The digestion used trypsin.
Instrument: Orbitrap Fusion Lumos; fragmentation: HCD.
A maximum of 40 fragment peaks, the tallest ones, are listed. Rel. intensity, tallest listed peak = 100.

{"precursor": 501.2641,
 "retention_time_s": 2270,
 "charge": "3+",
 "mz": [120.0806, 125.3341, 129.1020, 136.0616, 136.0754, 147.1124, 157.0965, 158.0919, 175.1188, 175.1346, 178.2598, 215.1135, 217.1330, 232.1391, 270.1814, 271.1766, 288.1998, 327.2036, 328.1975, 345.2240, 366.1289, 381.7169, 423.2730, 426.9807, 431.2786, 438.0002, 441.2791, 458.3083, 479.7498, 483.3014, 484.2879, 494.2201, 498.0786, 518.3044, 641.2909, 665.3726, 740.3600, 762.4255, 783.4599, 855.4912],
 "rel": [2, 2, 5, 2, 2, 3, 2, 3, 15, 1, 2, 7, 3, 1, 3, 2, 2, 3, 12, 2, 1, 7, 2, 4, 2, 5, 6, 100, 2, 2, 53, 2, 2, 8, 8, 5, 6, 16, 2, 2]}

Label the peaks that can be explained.
175.1188 is y1 +R, 518.3044 is y5, 665.3726 is y6 +F, 762.4255 is y7 +P, 381.7169 is y7^2, 494.2201 is b4, 641.2909 is b5 +F, 740.3600 is b6 +V, 158.0919 is y1-NH3, 366.1289 is int. SDY, 120.0806 is F immonium, 136.0754 is Y immonium

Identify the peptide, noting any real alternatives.
KSDYFVPFSAGKR
Chance of being right: 99%
Alternatives: n/a

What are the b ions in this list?
b4, b5 and b6.

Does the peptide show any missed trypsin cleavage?
The number of missed sites is 2: after K1 and K12.

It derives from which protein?
Cytochrome P450 2C40 (Cyp2c40, P56657), residues 421 to 433; it is shared, with other genes numbering 3.

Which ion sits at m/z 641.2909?
m/z 641.2909 is b5: the first 5 residues (KSDYF), charge 1+.